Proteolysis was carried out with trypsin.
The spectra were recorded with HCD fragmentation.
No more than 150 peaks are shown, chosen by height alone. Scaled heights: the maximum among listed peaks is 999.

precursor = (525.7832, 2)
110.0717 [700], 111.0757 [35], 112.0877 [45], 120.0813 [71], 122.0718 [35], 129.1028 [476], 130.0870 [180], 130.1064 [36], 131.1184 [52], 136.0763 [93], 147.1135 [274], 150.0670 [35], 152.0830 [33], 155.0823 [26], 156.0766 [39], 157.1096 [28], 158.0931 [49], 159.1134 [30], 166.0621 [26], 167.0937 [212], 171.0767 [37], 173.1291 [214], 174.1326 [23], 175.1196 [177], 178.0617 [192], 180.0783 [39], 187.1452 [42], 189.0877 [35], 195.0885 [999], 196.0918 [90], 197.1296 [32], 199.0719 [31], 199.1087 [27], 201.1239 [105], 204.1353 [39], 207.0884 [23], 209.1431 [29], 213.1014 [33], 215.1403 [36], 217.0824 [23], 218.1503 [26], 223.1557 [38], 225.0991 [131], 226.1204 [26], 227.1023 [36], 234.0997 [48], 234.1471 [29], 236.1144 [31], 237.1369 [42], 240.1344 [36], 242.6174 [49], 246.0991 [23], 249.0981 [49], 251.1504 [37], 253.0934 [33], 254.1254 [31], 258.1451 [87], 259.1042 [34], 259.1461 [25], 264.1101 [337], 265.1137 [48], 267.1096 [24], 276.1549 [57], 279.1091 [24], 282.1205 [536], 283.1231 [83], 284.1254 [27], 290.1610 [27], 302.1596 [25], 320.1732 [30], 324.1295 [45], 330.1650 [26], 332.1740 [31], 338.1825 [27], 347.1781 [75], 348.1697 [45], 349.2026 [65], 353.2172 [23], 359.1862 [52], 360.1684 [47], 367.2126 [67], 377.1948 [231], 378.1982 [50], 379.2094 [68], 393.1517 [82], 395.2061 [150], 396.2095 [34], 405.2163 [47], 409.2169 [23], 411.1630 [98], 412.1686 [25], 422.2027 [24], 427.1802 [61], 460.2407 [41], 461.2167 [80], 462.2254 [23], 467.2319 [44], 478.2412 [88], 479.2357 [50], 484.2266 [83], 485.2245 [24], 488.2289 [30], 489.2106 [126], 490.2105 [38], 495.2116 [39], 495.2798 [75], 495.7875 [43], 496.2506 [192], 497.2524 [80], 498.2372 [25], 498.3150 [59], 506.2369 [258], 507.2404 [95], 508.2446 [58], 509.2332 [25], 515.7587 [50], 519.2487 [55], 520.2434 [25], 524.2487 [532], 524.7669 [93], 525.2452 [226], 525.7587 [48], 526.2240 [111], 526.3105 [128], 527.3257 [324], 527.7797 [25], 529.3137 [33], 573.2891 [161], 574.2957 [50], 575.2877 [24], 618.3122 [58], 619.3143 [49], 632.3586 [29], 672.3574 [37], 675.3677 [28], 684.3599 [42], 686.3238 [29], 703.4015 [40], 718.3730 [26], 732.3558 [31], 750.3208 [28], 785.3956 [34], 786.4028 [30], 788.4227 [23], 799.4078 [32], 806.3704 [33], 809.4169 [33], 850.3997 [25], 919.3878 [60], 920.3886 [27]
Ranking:
* LQHVPEAEK, 95%
Mass error: +1.2 ppm
Intensity explained: 19%
Cleavages seen: 5 of 8
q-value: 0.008
Measured neutral mass: 1049.552 Da
Residues whose order the peaks leave open: L1-Q2, P5-A7
Peak identities: 110.0717 immonium H, 111.0757 immonium H isotope, 129.1028 y(1)-H2O, 130.0870 y(1)-NH3, 130.1064 y(1)-H2O isotope, 147.1135 y(1), 258.1451 y(2)-H2O, 259.1461 y(2)-H2O isotope, 276.1549 y(2), 330.1650 y(3)-NH3, 379.2094 b(3), 405.2163 y(7)++, 460.2407 y(8)-H2O++, 573.2891 y(5), 574.2957 y(5) isotope, 672.3574 y(6), 809.4169 y(7)